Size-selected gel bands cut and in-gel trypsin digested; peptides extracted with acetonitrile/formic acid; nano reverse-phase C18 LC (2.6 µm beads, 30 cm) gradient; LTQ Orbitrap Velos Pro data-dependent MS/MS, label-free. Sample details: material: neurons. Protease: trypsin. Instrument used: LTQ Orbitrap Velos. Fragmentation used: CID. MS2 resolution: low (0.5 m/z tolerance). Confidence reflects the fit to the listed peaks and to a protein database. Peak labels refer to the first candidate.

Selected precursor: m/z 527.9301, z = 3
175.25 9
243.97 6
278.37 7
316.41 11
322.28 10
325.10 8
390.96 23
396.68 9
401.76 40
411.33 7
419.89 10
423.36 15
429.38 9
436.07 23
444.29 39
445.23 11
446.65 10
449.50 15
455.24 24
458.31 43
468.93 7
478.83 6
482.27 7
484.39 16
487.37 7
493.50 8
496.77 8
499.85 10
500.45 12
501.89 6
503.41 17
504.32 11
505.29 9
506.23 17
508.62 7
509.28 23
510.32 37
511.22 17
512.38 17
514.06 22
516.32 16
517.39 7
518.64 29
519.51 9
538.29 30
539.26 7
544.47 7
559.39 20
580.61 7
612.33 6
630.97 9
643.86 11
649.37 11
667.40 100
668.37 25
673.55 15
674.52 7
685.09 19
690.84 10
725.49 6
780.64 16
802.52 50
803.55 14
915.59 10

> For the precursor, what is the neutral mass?
Evaluating 3 × (m/z − 1.00728) gives 1580.768 Da.

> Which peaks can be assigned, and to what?
  667.40 y5
  802.52 b7
  458.31 b8++
  401.76 b7++
  538.29 y4
  668.37 y5 M+1
  455.24 y7++
  390.96 y6++
  514.06 b9-H2O++
  559.39 b5
  512.38 y8++
  780.64 y6
  449.50 b8-H2O++
  673.55 b6
  423.36 y3
  803.55 b7 M+1
  649.37 y5-H2O
  322.28 y2
  915.59 b8
  630.97 b11++
  175.25 y1
  429.38 b4-NH3
  539.26 y4 M+1
  580.61 b10++
  674.52 b6 M+1

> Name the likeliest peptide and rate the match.
KDTTINEIEDTFR, probability 0.99

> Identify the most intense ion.
For m/z 667.40, the assignment is y5: the last 5 residues (EDTFR), charge 1+.